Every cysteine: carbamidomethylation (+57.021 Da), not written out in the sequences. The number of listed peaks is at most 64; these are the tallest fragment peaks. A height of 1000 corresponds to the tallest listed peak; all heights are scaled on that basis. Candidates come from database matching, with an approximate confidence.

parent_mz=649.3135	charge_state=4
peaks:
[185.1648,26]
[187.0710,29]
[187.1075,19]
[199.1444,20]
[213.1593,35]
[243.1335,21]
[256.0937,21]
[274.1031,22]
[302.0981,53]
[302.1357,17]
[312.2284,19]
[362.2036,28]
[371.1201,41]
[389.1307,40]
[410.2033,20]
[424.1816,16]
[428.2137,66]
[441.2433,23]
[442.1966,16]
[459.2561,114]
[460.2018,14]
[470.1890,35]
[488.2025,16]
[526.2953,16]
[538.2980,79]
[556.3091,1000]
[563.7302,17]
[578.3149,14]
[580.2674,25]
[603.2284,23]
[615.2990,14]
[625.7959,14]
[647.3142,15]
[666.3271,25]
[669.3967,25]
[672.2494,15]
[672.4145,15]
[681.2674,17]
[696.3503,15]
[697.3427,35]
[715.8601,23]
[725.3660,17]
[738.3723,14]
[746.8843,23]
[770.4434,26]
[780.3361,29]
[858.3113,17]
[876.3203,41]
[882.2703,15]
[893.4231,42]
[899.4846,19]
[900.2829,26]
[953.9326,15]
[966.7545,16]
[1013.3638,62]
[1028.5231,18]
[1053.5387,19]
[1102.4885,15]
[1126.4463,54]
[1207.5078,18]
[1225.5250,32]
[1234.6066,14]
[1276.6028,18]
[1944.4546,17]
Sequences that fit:
- DGESVDASDLLVVLEEETLPPSQK + an aluminium ion in place of three protons (+23.958 Da) (site open) 0.90
From protein: Pyruvate carboxylase 2 (PYC2, P32327); Residues: 1156-1179; Organism: Saccharomyces cerevisiae
Matched peaks: 185.1648 -> internal LV-CO, 187.0710 -> internal GE, 187.1075 -> internal SV, 199.1444 -> internal VV, 213.1593 -> internal LV, 243.1335 -> internal LE, 274.1031 -> a3, 302.0981 -> b3, 302.1357 -> internal SVD, 312.2284 -> internal LVV, 362.2036 -> y3, 371.1201 -> b4-H2O, 389.1307 -> b4, 410.2033 -> internal PPSQ, 441.2433 -> y4-H2O, 459.2561 -> y4, 460.2018 -> a5, 470.1890 -> b5-H2O, 488.2025 -> b5, 538.2980 -> y5-H2O, 556.3091 -> y5, 603.2284 -> b6, 669.3967 -> y6, 770.4434 -> y7, 882.2703 -> b9-H2O, 899.4846 -> y8, 900.2829 -> b9, 1013.3638 -> b10, 1028.5231 -> y9, 1126.4463 -> b11, 1207.5078 -> b12-H2O, 1225.5250 -> b12

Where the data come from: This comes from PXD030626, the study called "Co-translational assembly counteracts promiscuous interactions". organism=Saccharomyces cerevisiae. Sample conditions: material: affinity pull-down eluate. The sample was digested using trypsin. Measurements were performed with Orbitrap Fusion Lumos as the instrument. The peak lists were processed by MaxQuant, which moves fragments of known charge to their 1+ m/z.